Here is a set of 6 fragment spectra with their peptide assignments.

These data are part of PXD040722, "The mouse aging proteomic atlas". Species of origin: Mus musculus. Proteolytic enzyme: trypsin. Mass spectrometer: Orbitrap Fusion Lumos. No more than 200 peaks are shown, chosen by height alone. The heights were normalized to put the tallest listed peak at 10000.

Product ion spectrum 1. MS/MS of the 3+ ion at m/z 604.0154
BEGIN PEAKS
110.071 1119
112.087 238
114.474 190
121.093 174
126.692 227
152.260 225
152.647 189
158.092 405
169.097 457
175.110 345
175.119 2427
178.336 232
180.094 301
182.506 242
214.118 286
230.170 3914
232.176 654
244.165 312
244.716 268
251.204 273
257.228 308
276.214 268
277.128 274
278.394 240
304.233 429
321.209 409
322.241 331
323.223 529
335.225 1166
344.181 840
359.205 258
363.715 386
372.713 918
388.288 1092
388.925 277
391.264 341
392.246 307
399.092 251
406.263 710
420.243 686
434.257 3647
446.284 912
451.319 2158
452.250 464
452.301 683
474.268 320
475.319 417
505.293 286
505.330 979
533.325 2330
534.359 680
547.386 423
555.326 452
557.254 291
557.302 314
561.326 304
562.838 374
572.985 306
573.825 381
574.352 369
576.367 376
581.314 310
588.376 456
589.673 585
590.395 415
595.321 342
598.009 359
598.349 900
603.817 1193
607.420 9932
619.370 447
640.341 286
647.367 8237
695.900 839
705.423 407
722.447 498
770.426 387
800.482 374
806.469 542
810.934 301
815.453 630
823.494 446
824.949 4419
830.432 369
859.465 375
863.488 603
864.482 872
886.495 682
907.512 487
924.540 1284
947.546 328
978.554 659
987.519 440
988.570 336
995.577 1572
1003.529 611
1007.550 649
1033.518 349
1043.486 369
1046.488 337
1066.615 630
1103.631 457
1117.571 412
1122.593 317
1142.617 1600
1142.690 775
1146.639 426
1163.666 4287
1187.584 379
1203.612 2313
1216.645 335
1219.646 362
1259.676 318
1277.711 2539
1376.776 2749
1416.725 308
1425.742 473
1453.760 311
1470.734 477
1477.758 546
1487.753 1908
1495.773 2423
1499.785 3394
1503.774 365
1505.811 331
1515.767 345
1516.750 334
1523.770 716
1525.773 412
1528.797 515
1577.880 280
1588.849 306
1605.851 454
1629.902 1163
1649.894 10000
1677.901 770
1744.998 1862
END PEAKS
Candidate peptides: {"[+304.2071]-EVNPAATTDK[+304.2071]R": 0.99}
PTMs: a TMTpro tag on the N-terminus and a TMTpro tag on K10
Calculated monoisotopic mass: 1809.0242 Da
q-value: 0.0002
Protein match: Ras association domain-containing protein 5 (Rassf5, Q5EBH1)
Residues whose order the peaks leave open: none
Fragment assignments: 175.119 is y1+ | 607.420 is y2+ | 722.447 is y3+ | 823.494 is y4+ | 924.540 is y5+ | 995.577 is y6+ | 1066.615 is y7+ | 1163.666 is y8+ | 1277.711 is y9+ | 1376.776 is y10+ | 434.257 is b1+ | 533.325 is b2+ | 647.367 is b3+ | 815.453 is b5+ | 886.495 is b6+ | 1203.612 is b9+ | 158.092 is y1-NH3+ | 590.395 is y2-NH3+ | 705.423 is y3-NH3+ | 806.469 is y4-NH3+ | 907.512 is y5-NH3+ | 978.554 is y6-NH3+ | 1146.639 is y8-NH3+ | 573.825 is y8-NH3++ | 406.263 is a1+ | 505.330 is a2+ | 619.370 is a3+ | 598.009 is prec-H2O+++ | 169.097 is internal-PA | 214.118 is internal-VN | 557.254 is internal-PAATTD | 112.087 is immonium R-NH3

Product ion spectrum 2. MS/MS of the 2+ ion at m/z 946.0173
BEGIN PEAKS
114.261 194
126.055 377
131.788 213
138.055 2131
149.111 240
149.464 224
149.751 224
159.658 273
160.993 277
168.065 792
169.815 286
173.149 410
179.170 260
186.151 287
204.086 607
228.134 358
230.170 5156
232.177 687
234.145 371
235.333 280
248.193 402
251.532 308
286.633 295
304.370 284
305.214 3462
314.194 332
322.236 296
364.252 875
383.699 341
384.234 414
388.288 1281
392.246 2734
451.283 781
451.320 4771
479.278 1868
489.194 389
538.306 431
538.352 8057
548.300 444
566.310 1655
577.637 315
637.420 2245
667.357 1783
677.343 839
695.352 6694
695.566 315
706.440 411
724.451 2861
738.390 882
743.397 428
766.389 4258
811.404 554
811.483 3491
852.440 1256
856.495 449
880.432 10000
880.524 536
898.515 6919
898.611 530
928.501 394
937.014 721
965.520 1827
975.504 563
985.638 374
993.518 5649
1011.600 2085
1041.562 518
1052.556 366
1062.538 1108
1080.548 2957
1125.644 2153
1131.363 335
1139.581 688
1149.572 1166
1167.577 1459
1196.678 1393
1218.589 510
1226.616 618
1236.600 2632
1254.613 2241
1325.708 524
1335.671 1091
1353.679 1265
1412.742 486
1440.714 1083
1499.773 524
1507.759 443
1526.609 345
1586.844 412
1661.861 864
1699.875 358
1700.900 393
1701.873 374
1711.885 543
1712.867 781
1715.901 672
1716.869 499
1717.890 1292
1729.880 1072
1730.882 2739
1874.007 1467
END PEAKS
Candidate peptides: {"[+304.2071]-SSSEANISSSVSK[+304.2071]": 0.99}
PTMs: a TMTpro tag on the N-terminus and a TMTpro tag on K13
Calculated monoisotopic mass: 1890.0191 Da
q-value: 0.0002
Protein match: CDKN2A-interacting protein (Cdkn2aip, Q8BI72)
Residues whose order the peaks leave open: none
Fragment assignments: 451.320 is y1+ | 538.352 is y2+ | 637.420 is y3+ | 724.451 is y4+ | 811.483 is y5+ | 898.515 is y6+ | 1011.600 is y7+ | 1125.644 is y8+ | 1196.678 is y9+ | 1412.742 is y11+ | 1499.773 is y12+ | 392.246 is b1+ | 479.278 is b2+ | 566.310 is b3+ | 695.352 is b4+ | 766.389 is b5+ | 880.432 is b6+ | 993.518 is b7+ | 1080.548 is b8+ | 1167.577 is b9+ | 1254.613 is b10+ | 1353.679 is b11+ | 1440.714 is b12+ | 706.440 is y4-H2O+ | 548.300 is b3-H2O+ | 677.343 is b4-H2O+ | 975.504 is b7-H2O+ | 1062.538 is b8-H2O+ | 1149.572 is b9-H2O+ | 1236.600 is b10-H2O+ | 1335.671 is b11-H2O+ | 364.252 is a1+ | 451.283 is a2+ | 667.357 is a4+ | 738.390 is a5+ | 852.440 is a6+ | 965.520 is a7+ | 1052.556 is a8+ | 1139.581 is a9+ | 1226.616 is a10+ | 937.014 is prec-H2O++ | 228.134 is internal-NI | 305.214 is intact tag

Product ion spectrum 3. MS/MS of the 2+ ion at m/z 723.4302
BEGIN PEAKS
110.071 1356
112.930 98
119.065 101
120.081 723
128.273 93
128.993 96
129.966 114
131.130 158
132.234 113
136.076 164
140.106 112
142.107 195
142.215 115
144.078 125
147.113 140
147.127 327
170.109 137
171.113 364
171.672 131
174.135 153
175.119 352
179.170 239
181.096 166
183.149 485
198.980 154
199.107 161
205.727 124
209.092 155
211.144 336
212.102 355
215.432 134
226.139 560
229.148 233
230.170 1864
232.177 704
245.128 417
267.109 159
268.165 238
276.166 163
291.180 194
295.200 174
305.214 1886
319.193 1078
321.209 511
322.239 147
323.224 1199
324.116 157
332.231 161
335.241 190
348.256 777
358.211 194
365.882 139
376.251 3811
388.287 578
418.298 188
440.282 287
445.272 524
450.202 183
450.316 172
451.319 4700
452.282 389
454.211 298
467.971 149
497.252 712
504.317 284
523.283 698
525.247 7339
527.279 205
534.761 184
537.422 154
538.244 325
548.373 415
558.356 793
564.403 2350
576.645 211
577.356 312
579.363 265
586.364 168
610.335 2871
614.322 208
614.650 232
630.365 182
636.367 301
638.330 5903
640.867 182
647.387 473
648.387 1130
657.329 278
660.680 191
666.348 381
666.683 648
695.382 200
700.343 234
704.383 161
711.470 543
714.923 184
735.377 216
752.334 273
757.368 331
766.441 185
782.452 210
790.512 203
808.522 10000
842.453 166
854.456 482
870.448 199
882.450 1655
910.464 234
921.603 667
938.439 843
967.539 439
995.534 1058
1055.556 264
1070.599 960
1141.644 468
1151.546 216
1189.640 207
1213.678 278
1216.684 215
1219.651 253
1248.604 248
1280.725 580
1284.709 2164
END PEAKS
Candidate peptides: {"[+304.2071]-AC[+45.9877]IPFLK[+304.2071]": 0.90}
Fragment assignments: 451.319 is y1+ | 564.403 is y2+ | 711.470 is y3+ | 808.522 is y4+ | 921.603 is y5+ | 1070.599 is y6+ | 376.251 is b1+ | 525.247 is b2+ | 638.330 is b3+ | 735.377 is b4+ | 882.450 is b5+ | 995.534 is b6+ | 790.512 is y4-H2O+ | 348.256 is a1+ | 497.252 is a2+ | 610.335 is a3+ | 854.456 is a5+ | 967.539 is a6+ | 183.149 is internal-IP-CO | 211.144 is internal-IP | 245.128 is internal-PF | 358.211 is internal-IPF | 120.081 is immonium F | 305.214 is intact tag

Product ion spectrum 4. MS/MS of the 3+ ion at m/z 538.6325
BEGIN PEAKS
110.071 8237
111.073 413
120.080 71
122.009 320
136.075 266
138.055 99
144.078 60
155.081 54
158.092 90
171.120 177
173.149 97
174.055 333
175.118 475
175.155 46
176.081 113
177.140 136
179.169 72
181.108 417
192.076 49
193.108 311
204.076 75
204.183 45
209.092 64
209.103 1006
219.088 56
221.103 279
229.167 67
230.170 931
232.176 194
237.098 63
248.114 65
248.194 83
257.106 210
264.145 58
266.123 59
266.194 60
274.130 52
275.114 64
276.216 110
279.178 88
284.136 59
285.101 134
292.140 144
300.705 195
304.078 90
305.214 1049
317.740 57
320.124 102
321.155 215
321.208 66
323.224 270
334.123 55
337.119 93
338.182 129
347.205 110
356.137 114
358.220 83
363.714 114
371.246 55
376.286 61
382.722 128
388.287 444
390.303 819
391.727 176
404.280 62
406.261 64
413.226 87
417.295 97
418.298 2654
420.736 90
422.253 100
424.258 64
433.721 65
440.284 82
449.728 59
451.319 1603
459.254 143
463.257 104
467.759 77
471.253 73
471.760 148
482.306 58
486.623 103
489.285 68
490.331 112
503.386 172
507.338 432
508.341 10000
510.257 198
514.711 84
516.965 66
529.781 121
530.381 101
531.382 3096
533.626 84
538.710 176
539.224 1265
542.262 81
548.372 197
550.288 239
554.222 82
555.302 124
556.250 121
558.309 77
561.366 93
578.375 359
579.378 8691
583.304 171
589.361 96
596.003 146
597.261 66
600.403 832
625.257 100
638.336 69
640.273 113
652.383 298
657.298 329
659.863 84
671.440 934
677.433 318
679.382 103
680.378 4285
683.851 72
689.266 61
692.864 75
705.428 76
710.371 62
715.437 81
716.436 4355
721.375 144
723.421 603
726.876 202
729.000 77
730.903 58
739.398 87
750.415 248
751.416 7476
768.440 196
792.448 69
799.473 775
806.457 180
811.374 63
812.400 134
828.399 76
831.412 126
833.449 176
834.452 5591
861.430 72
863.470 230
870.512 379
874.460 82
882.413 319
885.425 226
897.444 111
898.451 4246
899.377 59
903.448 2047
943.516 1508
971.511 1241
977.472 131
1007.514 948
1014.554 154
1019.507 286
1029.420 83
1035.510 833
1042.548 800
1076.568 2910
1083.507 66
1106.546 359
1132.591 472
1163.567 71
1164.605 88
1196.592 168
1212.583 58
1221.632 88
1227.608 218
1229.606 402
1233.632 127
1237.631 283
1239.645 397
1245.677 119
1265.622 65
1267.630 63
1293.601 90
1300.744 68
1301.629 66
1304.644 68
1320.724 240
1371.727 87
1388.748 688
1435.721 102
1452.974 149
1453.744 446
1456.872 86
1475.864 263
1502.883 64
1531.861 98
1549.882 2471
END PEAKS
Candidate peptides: {"[+304.2071]-ILC[+45.9877]AM[+15.9949]HAGK[+304.2071]": 0.90}
Protein match: Nebulin (Neb, A0A571BF58)
Fragment assignments: 451.319 is y1+ | 508.341 is y2+ | 579.378 is y3+ | 716.436 is y4+ | 863.470 is y5+ | 467.759 is y6++ | 1083.507 is y7+ | 542.262 is y7++ | 1196.592 is y8+ | 418.298 is b1+ | 531.382 is b2+ | 680.378 is b3+ | 751.416 is b4+ | 898.451 is b5+ | 1035.510 is b6+ | 1106.546 is b7+ | 1163.567 is b8+ | 490.331 is y2-H2O+ | 561.366 is y3-H2O+ | 799.473 is y5-CH4SO+ | 870.512 is y6-CH4SO+ | 1019.507 is y7-CH4SO+ | 510.257 is y7-CH4SO++ | 1132.591 is y8-CH4SO+ | 834.452 is b5-CH4SO+ | 971.511 is b6-CH4SO+ | 1042.548 is b7-CH4SO+ | 390.303 is a1+ | 503.386 is a2+ | 652.383 is a3+ | 723.421 is a4+ | 1007.514 is a6+ | 181.108 is internal-HA-CO | 209.103 is internal-HA | 257.106 is internal-M[+15.9949]H-CO | 266.123 is internal-HAG | 285.101 is internal-M[+15.9949]H | 334.123 is internal-LC[+45.9877]A | 356.137 is internal-AM[+15.9949]H | 110.071 is immonium H | 305.214 is intact tag | 111.073 is immonium H iso1

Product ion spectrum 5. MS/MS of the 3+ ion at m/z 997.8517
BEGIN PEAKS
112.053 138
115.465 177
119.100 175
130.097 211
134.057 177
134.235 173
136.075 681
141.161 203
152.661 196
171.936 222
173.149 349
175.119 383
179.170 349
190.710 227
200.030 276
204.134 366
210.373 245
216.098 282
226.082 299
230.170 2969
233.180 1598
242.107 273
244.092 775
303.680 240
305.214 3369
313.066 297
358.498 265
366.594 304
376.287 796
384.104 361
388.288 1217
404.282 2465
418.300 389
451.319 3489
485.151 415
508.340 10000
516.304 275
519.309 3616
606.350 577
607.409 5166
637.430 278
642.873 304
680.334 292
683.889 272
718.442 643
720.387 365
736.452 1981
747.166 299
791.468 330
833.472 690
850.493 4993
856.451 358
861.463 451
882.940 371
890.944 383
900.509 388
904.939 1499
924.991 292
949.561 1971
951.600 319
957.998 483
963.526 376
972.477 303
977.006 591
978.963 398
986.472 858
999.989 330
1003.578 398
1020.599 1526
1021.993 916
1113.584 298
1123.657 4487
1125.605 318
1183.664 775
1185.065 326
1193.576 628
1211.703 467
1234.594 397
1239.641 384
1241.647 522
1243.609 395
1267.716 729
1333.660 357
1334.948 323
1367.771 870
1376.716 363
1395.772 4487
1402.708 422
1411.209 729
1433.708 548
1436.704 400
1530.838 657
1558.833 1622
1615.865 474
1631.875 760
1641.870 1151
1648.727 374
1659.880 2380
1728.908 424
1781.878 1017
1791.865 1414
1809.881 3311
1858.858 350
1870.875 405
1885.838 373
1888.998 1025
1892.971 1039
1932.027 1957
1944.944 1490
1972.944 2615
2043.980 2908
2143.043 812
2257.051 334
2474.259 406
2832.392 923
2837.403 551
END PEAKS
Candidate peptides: {"[+304.2071]-VDK[+304.2071]GDSGQYTC[+45.9877]YAVNEVGK[+304.2071]": 0.90}
Protein match: Titin (Ttn, A2ASS6)
Fragment assignments: 451.319 is y1+ | 508.340 is y2+ | 607.409 is y3+ | 736.452 is y4+ | 850.493 is y5+ | 949.561 is y6+ | 1020.599 is y7+ | 1183.664 is y8+ | 1433.708 is y10+ | 404.282 is b1+ | 519.309 is b2+ | 1123.657 is b5+ | 1267.716 is b7+ | 1395.772 is b8+ | 1558.833 is b9+ | 1659.880 is b10+ | 904.939 is b11++ | 986.472 is b12++ | 1021.993 is b13++ | 718.442 is y4-H2O+ | 833.472 is y5-NH3+ | 1003.578 is y7-NH3+ | 1641.870 is b10-H2O+ | 1791.865 is b11-NH3+ | 376.287 is a1+ | 1367.771 is a8+ | 1530.838 is a9+ | 1631.875 is a10+ | 216.098 is internal-NE-CO | 226.082 is internal-NE-H2O | 244.092 is internal-NE | 313.066 is internal-C[+45.9877]Y | 384.104 is internal-C[+45.9877]YA | 485.151 is internal-TC[+45.9877]YA | 720.387 is internal-DK[+304.2071]GD | 136.075 is immonium Y | 305.214 is intact tag

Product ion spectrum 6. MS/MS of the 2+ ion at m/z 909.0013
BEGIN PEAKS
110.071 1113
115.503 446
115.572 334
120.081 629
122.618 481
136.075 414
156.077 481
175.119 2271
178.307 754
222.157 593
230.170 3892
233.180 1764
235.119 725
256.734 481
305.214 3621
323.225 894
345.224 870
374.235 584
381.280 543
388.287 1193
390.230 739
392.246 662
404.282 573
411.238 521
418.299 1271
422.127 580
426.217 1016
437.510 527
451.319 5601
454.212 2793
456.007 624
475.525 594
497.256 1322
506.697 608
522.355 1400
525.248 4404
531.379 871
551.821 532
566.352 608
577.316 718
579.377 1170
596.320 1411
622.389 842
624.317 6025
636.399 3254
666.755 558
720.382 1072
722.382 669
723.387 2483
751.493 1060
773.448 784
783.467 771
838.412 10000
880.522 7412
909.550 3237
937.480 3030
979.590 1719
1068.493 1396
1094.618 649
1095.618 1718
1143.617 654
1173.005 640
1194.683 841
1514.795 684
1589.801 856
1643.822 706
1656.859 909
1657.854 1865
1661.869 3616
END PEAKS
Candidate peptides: {"[+304.2071]-C[+45.9877]AVVDVPFGGAK[+304.2071]": 0.90}
Protein match: Glutamate dehydrogenase 1, mitochondrial (Glud1, P26443)
Fragment assignments: 451.319 is y1+ | 522.355 is y2+ | 579.377 is y3+ | 636.399 is y4+ | 783.467 is y5+ | 880.522 is y6+ | 979.590 is y7+ | 1094.618 is y8+ | 454.212 is b1+ | 525.248 is b2+ | 624.317 is b3+ | 723.387 is b4+ | 838.412 is b5+ | 937.480 is b6+ | 426.217 is a1+ | 497.256 is a2+ | 596.320 is a3+ | 120.081 is immonium F | 305.214 is intact tag